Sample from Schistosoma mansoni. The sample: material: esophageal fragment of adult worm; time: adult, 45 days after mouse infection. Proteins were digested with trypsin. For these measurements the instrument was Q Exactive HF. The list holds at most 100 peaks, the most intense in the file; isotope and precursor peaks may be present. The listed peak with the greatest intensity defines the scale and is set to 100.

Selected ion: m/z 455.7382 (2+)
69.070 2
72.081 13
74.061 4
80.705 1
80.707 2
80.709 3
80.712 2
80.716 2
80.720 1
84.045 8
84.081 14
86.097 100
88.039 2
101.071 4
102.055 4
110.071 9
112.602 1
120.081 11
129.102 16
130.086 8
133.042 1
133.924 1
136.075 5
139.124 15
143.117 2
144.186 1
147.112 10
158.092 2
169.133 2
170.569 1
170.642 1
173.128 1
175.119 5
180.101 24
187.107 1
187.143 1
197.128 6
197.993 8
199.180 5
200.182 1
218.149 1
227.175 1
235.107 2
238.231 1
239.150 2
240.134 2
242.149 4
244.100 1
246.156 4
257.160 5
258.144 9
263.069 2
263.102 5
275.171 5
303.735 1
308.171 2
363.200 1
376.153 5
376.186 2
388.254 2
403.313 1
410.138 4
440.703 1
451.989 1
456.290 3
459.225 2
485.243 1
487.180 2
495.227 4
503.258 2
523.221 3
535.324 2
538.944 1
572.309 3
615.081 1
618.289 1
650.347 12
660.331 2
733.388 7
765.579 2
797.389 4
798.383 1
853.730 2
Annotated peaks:
86.10  imm. L/I
129.10  y1-18
84.08  imm. K-17
650.35  y5
120.08  imm. F
147.11  y1
258.14  y2-17
130.09  y1-17
84.05  imm. Q-17
733.39  y6-64
197.13  b2-64
263.10  int. DF
257.16  y2-18
275.17  y2
376.15  b3
797.39  y6
495.23  a4
101.07  imm. Q
242.15  int. IQ
410.14  int. M[Oxidation]DF
572.31  b5-64
523.22  b4
376.19  int. DFI
535.32  y4
263.07  int. M[Oxidation]D
388.25  y3
235.11  int. DF-28
88.04  imm. D
459.23  b4-64
618.29  b5-18
Ranking:
  LM[Oxidation]DFIQK 99%
Mods: oxidation on M2 | Elemental formula: C41H67N9O12S | Monoisotopic mass: 909.4630 Da | Intensity explained: 63% | Bond coverage: 6 of 6 | Protein match: Tetraspanin (A0A3Q0KDF8) | Residues: 142-148 | Species: Schistosoma mansoni | Order taken from the database: none